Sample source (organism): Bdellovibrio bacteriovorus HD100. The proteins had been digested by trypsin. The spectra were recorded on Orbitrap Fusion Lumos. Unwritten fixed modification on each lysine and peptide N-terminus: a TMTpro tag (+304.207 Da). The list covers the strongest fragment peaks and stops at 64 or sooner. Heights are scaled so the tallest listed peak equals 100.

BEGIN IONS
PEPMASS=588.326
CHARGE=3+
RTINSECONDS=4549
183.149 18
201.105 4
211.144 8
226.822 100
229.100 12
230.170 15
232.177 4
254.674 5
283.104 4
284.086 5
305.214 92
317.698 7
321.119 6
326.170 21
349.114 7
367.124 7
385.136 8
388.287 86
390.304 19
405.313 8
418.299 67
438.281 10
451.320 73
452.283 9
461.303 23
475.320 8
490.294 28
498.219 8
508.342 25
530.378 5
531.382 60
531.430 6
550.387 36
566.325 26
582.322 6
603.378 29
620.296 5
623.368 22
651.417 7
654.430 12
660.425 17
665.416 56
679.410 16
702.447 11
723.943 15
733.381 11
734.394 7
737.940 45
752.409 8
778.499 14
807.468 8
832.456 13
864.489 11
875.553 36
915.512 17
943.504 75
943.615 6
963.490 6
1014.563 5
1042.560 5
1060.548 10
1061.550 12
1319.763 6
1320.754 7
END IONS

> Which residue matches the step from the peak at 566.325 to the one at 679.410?
The gap amounts to 113.085; the matching residue is leucine or isoleucine (L/I) at residue mass 113.084.

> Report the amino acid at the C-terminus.
The residue is lysine (K).

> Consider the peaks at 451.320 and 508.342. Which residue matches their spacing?
The interval measures 57.022 and matches glycine (G), residue mass 57.021.

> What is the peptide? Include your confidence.
FNLQGFEDGK
Match probability: 99%

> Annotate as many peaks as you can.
[(451.32, "y(1)+"), (508.34, "y(2)+"), (254.67, "y(2)++"), (623.37, "y(3)+"), (752.41, "y(4)+"), (452.28, "b(1)+"), (566.33, "b(2)+"), (679.41, "b(3)+"), (807.47, "b(4)+"), (864.49, "b(5)+"), (734.39, "y(4)-H2O+"), (651.42, "a(3)+"), (582.32, "p-H2O+++"), (305.21, "whole tag")]

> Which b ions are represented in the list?
b1, b2, b3, b4 and b5.

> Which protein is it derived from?
ADP-heptose:LPS heptosyltransferase II (rfaF, Q6MMW9), residues 192 to 201.